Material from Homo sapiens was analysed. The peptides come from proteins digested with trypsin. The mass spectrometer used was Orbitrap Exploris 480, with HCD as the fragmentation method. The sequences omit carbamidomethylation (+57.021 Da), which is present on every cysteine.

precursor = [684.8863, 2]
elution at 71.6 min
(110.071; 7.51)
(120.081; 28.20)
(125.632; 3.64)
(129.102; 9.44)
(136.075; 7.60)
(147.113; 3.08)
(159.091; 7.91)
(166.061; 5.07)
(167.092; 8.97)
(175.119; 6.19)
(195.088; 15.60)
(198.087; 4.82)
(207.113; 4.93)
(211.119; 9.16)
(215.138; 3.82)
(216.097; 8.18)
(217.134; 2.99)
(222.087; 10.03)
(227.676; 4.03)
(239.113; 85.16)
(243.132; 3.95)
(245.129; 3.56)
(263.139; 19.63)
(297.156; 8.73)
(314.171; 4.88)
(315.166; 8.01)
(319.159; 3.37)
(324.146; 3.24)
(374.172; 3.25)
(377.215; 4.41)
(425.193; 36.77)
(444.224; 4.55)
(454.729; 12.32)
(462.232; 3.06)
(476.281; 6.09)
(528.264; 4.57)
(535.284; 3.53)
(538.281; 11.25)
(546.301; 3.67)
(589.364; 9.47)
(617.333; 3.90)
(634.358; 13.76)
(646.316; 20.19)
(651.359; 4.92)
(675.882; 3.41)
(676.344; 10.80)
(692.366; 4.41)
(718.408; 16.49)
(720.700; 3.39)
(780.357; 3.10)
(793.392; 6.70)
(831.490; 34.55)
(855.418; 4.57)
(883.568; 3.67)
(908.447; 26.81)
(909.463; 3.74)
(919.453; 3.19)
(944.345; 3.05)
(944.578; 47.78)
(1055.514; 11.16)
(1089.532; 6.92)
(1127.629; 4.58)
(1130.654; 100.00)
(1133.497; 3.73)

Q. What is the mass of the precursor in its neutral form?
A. By the relation M = (m/z − 1.00728) × 2, M is 1367.758 Da.

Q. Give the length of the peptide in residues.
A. 11 amino acid residues.

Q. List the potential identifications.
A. THWLLELVTTR
P(correct): 0.99

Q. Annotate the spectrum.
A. 110.071 is immonium H, 159.091 is immonium W, 175.119 is y(1), 211.119 is a(2), 215.138 is internal LE-CO, 239.113 is b(2), 243.132 is internal LE, 324.146 is internal HW, 377.215 is y(3), 425.193 is b(3), 476.281 is y(4), 538.281 is b(4), 589.364 is y(5), 634.358 is y(10)^2, 651.359 is b(5), 675.882 is precursor-H2O^2, 718.408 is y(6), 831.490 is y(7), 944.578 is y(8), 1130.654 is y(9)

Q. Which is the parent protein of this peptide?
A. Alpha-L-iduronidase (IDUA, P35475), residues 90 to 100.

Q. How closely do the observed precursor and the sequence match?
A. The computed m/z is 684.8853; the error is therefore +1.4 ppm.